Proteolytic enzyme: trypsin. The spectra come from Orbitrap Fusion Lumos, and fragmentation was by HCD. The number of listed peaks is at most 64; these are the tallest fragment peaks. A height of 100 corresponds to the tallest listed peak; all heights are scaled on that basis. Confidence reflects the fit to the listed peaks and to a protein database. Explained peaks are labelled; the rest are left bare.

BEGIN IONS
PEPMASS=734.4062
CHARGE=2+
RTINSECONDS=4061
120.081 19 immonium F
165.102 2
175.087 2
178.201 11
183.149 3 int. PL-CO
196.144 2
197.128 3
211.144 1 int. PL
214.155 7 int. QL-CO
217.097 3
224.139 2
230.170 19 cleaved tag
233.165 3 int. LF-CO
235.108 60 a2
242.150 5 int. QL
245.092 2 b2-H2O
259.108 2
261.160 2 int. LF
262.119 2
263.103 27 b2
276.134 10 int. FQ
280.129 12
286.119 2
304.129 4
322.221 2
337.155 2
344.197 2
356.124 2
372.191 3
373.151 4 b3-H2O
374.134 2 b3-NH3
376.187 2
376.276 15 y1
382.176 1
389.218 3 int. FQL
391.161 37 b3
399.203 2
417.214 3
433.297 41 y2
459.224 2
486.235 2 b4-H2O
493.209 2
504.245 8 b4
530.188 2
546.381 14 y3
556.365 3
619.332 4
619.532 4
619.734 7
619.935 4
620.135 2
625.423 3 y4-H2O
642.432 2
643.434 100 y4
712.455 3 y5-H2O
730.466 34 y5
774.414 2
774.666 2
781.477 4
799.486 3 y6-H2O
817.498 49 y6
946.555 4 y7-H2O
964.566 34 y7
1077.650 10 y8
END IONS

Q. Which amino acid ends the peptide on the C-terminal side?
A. Lysine [K].

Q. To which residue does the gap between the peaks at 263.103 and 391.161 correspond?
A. The residue matching the gap of 128.058 is glutamine (Q), residue mass 128.059.

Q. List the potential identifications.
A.
1. DFQLFSSPLGK[+229.1629]	0.99

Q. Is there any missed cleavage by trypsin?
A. No.

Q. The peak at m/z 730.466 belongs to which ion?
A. The ion y5 gives the peak at m/z 730.466; it corresponds to the last 5 residues (SPLGK), charge 1+.